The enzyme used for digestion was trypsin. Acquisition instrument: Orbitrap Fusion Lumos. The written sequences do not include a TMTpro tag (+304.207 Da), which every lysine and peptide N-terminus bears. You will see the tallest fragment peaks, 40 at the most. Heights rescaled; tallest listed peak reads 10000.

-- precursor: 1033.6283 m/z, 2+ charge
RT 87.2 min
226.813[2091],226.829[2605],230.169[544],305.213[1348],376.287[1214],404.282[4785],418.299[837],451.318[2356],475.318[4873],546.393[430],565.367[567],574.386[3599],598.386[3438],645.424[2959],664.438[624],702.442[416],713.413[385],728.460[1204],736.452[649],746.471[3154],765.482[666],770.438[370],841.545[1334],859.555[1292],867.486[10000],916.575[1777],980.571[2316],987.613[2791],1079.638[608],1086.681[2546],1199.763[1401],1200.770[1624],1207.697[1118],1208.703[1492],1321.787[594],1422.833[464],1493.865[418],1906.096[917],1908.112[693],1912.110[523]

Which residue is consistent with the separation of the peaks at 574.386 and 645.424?
The separation is 71.038, consistent with alanine (A) at residue mass 71.037.

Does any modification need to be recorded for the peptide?
No, nothing to report.

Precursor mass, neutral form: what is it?
2065.242 Da, where the mass equals 2 times (m/z − 1.00728).

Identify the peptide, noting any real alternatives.
VAVATIGAVLPGDFK
Probability: 99%

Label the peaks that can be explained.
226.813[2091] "unknown",226.829[2605] "unknown",230.169[544] "unknown",305.213[1348] "cleaved tag",376.287[1214] "a1",404.282[4785] "b1",418.299[837] "unknown",451.318[2356] "y1",475.318[4873] "b2",546.393[430] "a3",565.367[567] "unknown",574.386[3599] "b3",598.386[3438] "y2",645.424[2959] "b4",664.438[624] "unknown",702.442[416] "unknown",713.413[385] "y3",728.460[1204] "b5-H2O",736.452[649] "unknown",746.471[3154] "b5",765.482[666] "unknown",770.438[370] "y4",841.545[1334] "b6-H2O",859.555[1292] "b6",867.486[10000] "y5",916.575[1777] "b7",980.571[2316] "y6",987.613[2791] "b8",1079.638[608] "y7",1086.681[2546] "b9",1199.763[1401] "b10",1200.770[1624] "b10 M+1",1207.697[1118] "y9",1208.703[1492] "y9 M+1",1321.787[594] "unknown",1422.833[464] "unknown",1493.865[418] "unknown",1906.096[917] "unknown",1908.112[693] "unknown",1912.110[523] "unknown"

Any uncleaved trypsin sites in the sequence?
None.